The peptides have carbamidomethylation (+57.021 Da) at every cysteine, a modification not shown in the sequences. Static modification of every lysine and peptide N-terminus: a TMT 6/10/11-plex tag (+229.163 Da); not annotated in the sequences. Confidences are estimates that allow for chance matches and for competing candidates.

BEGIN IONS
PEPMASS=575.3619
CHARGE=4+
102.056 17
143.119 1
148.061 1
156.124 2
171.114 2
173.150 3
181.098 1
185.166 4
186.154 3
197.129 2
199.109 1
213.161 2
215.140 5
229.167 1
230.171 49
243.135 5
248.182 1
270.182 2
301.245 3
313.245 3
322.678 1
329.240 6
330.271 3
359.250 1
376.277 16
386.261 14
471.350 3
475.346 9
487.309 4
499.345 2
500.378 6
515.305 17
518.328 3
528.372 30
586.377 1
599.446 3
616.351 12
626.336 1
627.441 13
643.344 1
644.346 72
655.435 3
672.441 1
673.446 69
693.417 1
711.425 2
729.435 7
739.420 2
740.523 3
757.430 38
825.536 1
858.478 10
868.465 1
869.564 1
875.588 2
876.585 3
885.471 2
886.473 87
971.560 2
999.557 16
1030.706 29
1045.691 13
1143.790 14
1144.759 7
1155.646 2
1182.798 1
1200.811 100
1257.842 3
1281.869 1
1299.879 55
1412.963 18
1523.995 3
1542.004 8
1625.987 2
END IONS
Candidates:
1. VGEEIEIVGIKPTVK (99%)
Modifications: only the fixed ones; Elemental formula: C97[13C]12H187N20[15N]3O29; Calculated mass: 2297.4179 Da; Mass error: +0.3 ppm; Backbone bonds with an ion: 13 of 14; Protein match: Elongation factor Tu (tuf1, Q0K5Z9); Species: Cupriavidus necator; Neutral mass: 2297.418 Da; Order taken from the database: P12-T13
Ion assignments: {"y1 +K": 376.277, "y2 +V": 475.346, "y4 +PT": 673.446, "y5 +K": 1030.706, "y6 +I": 1143.790, "y7 +G": 1200.811, "y8 +V": 1299.879, "y9 +I": 1412.963, "y10 +E": 1542.004, "b1 +V": 329.240, "b2 +G": 386.261, "b3 +E": 515.305, "b4 +E": 644.346, "b5 +I": 757.430, "b6 +E": 886.473, "b7 +I": 999.557, "b9 +VG": 1155.646, "b11 +IK": 1625.987, "y1-NH3": 359.250, "y4-H2O": 655.435, "y7-H2O": 1182.798, "y8-H2O": 1281.869, "y10-H2O": 1523.995, "b4-H2O": 626.336, "b5-H2O": 739.420, "b6-H2O": 868.465, "a1": 301.245, "a3": 487.309, "a4": 616.351, "a5": 729.435, "a6": 858.478, "a7": 971.560, "internal-GI-CO": 143.119, "internal-GI": 171.114, "internal-PT-H2O": 181.098, "internal-IV-CO": 185.166, "internal-PT": 199.109, "internal-IV": 213.161, "internal-EI-CO": 215.140, "internal-EI": 243.135, "internal-IVG": 270.182, "internal-IK": 471.350, "internal-GIK": 528.372, "internal-VGIK": 627.441, "imm. E": 102.056, "cleaved tag": 230.171}

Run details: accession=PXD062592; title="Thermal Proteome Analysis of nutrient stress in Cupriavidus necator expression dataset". The sample under study is from Cupriavidus necator H16. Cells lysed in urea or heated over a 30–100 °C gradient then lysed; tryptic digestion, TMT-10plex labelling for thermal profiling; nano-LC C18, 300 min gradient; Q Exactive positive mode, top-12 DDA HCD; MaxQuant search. Experimental condition: strain: H16; material: cells. For digestion, trypsin was used. The instrument used was Q Exactive. Processing: isotope clusters collapsed and converted to charge 1; other peaks left as measured.